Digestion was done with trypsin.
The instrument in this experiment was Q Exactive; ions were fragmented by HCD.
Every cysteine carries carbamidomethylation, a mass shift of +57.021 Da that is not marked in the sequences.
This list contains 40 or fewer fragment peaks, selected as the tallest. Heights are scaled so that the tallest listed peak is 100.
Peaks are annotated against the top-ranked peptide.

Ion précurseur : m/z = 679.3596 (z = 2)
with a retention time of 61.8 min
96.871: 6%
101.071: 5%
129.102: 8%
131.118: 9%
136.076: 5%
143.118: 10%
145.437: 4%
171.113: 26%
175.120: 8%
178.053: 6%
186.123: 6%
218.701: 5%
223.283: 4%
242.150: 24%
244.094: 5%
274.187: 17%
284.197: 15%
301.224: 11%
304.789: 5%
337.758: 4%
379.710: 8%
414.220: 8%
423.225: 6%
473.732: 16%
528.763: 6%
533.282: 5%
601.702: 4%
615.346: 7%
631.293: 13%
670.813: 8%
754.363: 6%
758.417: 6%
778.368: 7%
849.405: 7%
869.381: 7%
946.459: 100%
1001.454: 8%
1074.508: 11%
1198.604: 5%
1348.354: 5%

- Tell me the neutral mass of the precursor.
  1356.705 Da, calculated as (m/z − 1.00728) × 2.

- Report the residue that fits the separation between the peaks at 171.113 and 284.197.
  A residue mass of 113.084, that of leucine or isoleucine (L/I), matches the observed gap of 113.084.

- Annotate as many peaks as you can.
  y1 +R	175.120
y2 +V	274.187
y7	778.368
y8 +A	849.405
y9 +P	946.459
y9(2+)	473.732
y10 +Q	1074.508
b2 +AV	171.113
b3 +L	284.197
a2	143.118
int LQ	242.150
Q immonium	101.071

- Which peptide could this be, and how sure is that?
  * AVLQPASNSTDVR [0.99]

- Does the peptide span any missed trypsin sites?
  There are none.